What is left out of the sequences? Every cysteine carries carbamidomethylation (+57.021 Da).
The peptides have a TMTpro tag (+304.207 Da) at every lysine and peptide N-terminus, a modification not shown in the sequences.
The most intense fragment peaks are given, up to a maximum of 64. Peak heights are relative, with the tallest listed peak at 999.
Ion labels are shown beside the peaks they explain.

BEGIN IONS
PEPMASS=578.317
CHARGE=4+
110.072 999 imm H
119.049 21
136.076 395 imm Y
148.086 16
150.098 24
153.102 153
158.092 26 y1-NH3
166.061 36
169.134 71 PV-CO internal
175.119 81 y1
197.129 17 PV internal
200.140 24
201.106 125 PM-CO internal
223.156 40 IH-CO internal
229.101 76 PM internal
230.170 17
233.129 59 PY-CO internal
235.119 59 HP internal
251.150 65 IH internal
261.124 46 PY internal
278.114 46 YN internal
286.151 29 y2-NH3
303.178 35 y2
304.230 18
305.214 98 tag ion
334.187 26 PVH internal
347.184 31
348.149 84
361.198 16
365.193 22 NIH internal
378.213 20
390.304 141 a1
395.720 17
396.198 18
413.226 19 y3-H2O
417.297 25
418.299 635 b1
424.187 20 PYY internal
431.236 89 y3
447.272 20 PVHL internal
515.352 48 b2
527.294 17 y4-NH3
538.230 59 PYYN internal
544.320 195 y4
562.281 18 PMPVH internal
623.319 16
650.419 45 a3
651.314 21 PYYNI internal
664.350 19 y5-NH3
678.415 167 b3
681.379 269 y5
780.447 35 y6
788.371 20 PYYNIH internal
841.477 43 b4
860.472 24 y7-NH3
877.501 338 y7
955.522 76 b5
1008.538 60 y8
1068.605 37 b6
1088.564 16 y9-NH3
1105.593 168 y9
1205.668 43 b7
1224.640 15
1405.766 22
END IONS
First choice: IPYYNIHPMPVHLQQR
P(correct): 0.99
Chemical formula: C101[13C]7H165N27[15N]2O25S | Calculated monoisotopic mass: 2309.2428 Da | Explained intensity: 90% | Bonds covered: 15 of 15 | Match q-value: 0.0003 | Protein: GDH/6PGL endoplasmic bifunctional protein (H6PD, O95479) | Residues: 646-661 | Taxon: Homo sapiens | Order not shown by the fragments: none

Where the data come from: Origin (species): Homo sapiens. Recorded for this sample: strain: HepaRG. Proteins were proteolysed with trypsin.